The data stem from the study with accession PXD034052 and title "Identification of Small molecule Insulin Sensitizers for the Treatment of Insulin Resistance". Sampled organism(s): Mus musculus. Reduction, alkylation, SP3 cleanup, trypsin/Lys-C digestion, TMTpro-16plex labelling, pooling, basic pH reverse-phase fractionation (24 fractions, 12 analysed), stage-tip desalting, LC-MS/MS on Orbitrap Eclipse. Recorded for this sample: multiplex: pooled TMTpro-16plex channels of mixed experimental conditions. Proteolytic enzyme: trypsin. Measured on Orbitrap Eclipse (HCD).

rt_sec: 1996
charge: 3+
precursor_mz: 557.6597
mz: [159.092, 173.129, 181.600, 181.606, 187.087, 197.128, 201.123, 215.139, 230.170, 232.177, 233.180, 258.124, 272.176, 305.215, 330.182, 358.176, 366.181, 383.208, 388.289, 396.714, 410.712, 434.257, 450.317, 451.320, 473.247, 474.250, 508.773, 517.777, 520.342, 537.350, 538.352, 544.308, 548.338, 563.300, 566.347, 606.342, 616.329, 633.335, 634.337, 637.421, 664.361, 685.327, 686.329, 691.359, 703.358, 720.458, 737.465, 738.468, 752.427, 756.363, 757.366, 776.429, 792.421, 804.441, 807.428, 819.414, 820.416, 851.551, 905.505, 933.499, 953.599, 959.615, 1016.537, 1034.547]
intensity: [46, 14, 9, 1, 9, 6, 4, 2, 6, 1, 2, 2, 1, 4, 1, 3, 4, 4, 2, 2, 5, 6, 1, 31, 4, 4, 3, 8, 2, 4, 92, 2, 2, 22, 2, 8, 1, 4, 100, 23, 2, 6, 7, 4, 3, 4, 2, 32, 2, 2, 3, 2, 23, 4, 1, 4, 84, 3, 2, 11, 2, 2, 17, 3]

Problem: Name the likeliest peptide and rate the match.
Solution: {"[+304.2071]-EEAWITVSK[+304.2071]": "99%"}

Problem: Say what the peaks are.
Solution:
159.092: imm(W)
173.129: internal TV-CO
197.128: internal IT-H2O
201.123: internal TV
215.139: internal IT
258.124: internal AW
305.215: intact tag
434.257: b1
451.320: y1
520.342: y2-H2O
538.352: y2
563.300: b2
606.342: a3
616.329: b3-H2O
634.337: b3
637.421: y3
720.458: y4-H2O
738.468: y4
792.421: a4
820.416: b4
851.551: y5
905.505: a5
933.499: b5
1016.537: b6-H2O
1034.547: b6

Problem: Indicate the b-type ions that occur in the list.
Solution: b1, b2, b3, b4, b5 and b6.

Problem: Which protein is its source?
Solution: Cytochrome P450 20A1 (Cyp20a1, Q8BKE6), residues 452 to 460.